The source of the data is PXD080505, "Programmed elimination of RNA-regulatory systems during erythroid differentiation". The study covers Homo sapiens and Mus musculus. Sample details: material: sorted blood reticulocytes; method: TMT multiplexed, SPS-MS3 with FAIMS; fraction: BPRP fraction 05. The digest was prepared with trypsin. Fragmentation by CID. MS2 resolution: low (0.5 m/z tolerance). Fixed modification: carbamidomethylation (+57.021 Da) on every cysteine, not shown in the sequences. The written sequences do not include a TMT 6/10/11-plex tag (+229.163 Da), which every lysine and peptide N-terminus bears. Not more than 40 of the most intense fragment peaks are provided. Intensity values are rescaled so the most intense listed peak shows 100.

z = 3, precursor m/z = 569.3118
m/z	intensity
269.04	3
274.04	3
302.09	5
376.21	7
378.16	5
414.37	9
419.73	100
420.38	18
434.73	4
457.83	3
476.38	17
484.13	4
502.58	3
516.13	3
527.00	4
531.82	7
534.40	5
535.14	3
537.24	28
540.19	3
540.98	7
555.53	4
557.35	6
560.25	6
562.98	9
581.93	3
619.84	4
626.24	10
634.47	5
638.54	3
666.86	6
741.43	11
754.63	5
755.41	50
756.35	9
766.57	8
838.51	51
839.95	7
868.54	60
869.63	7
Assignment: LAPDELPGFPQHR
Conf.: confident
Chemical formula: C75[13C]4H121N20[15N]O21 | Neutral mass: 1704.914 Da | Residues the ladder does not order: L1-A2, P3-D4, G8-F9, P10-H12
Peak identities: [(537.24, "y4"), (741.43, "y6"), (838.51, "y7"), (419.73, "y7²⁺"), (476.38, "y8²⁺"), (540.98, "y9²⁺"), (414.37, "b2"), (755.41, "b5"), (868.54, "b6"), (766.57, "b12²⁺"), (756.35, "b5 iso1"), (869.63, "b6 iso1")]